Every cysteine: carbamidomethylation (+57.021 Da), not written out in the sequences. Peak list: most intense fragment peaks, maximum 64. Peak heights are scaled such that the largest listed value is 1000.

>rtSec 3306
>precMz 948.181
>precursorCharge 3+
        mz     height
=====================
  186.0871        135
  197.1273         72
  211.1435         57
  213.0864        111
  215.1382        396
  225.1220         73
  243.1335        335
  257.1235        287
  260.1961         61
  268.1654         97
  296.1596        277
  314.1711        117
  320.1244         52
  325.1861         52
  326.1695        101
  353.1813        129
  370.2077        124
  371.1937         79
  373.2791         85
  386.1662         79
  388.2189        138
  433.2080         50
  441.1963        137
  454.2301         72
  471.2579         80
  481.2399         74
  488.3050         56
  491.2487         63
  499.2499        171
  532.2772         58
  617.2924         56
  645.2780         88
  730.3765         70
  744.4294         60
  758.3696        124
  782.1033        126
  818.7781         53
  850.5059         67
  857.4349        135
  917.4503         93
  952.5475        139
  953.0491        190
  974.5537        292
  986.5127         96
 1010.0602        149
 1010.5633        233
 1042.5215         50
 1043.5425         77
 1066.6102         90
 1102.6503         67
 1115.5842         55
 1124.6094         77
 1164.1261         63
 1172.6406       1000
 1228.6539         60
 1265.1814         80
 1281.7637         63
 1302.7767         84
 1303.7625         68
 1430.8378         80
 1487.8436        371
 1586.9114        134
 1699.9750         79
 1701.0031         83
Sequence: ELAGQPDIDGFLVGGASLKPEFIDIIK, 0.99
PTMs: none | Elemental formula: C131H208N30O40 | Explained intensity: 73% | Cleavages seen: 15 of 26 | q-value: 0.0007 | Neutral mass: 2841.521 Da | Stretches of unproven order: E1-L2, P6-D7, G10-F11, G14-L18, P20-I23, I26-K27
Fragment ions:
| m/z | ion |
|---|---|
| 186.0871 | GQ internal |
| 213.0864 | PD internal |
| 215.1382 | a2 |
| 225.1220 | b2-H2O |
| 243.1335 | b2 |
| 257.1235 | AGQ internal |
| 260.1961 | y2 |
| 296.1596 | b3-H2O |
| 314.1711 | b3 |
| 320.1244 | DGF internal |
| 326.1695 | PDI internal |
| 353.1813 | b4-H2O |
| 370.2077 | LAGQ internal |
| 371.1937 | b4 |
| 373.2791 | y3 |
| 433.2080 | IDGF internal |
| 441.1963 | PDID internal |
| 454.2301 | QPDI internal |
| 471.2579 | a5 |
| 481.2399 | b5-H2O |
| 488.3050 | y4 |
| 499.2499 | b5 |
| 744.4294 | y14²⁺ |
| 850.5059 | y16²⁺ |
| 952.5475 | y18²⁺ |
| 953.0491 | y18²⁺+i |
| 974.5537 | y8 |
| 1010.0602 | y19²⁺ |
| 1010.5633 | y19²⁺+i |
| 1066.6102 | y20²⁺ |
| 1102.6503 | y9 |
| 1164.1261 | y22-NH3²⁺ |
| 1172.6406 | y22²⁺ |
| 1265.1814 | y24²⁺ |
| 1487.8436 | y14 |
| 1586.9114 | y15 |

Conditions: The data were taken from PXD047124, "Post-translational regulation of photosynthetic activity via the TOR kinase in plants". The sample material stems from Nicotiana benthamiana. Experimental condition: material: leaf; treatment: biotin labelling; time: 2 h; extract: streptavidin enrichment of biotinylated proteins. The protein sample was treated with trypsin for digestion. MS/MS on Q Exactive, fragmentation by HCD.